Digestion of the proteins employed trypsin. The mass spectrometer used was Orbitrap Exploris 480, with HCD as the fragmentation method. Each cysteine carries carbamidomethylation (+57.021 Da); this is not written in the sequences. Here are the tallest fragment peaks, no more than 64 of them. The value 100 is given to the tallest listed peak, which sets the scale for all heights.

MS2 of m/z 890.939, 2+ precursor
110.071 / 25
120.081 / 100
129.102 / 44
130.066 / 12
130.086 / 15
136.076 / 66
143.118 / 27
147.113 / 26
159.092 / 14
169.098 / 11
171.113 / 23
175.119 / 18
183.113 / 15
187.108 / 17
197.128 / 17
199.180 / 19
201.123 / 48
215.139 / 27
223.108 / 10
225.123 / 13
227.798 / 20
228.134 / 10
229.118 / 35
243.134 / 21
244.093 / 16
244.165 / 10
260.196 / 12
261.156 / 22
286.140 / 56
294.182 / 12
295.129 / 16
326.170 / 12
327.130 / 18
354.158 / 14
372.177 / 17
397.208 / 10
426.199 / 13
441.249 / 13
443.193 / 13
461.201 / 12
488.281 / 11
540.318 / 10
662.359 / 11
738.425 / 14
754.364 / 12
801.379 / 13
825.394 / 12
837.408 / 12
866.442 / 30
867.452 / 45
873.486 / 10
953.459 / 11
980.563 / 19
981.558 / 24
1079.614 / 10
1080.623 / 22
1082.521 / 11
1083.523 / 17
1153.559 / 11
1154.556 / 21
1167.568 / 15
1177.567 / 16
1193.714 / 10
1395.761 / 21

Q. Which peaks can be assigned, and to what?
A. 147.113 [y1], 260.196 [y2], 754.364 [y6], 825.394 [y7], 953.459 [y8], 243.134 [b2], 372.177 [b3], 129.102 [y1-18], 130.086 [y1-17], 225.123 [b2-18], 215.139 [a2], 136.076 [imm Y]

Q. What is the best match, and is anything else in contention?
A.
1. ELELETLQASYEDLK | 90%
Further peaks fit a co-eluting peptide: EVYSFASEPNDVFFK [z=2] - 229.118 [b2], 294.182 [y2], 441.249 [y3], 540.318 [y4], 866.442 [y7], 1082.521 [y9], 1153.559 [y10]